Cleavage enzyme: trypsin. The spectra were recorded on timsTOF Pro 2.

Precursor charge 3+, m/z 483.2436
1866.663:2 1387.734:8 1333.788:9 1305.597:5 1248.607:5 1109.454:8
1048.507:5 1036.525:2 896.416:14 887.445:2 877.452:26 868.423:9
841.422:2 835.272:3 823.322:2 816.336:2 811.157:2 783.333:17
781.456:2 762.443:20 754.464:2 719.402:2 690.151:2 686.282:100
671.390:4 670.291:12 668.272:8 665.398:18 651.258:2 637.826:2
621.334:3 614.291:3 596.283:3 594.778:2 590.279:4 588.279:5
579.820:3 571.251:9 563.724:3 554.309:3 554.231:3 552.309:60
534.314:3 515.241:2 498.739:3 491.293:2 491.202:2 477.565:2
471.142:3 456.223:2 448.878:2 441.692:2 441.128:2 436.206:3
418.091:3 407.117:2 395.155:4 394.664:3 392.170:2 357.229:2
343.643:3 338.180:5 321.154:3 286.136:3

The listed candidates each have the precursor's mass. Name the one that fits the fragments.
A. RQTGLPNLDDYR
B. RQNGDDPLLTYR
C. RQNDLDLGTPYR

The answer is RQNGDDPLLTYR, option B.

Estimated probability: 99%
Labelled peaks: b6 (686.282) | y4 (552.309) | y6 (762.443) | y5 (665.398) | b7 (783.333) | b8 (896.416) | a8 (868.423) | b5 (571.251) | b6-H2O (668.272) | y2 (338.180) | b5^2+ (286.136) | b6^2+ (343.643) | y2-NH3 (321.154) | b5-NH3 (554.231) | p-NH3^3+ (477.565) | b7^2+ (392.170) | b4 (456.223)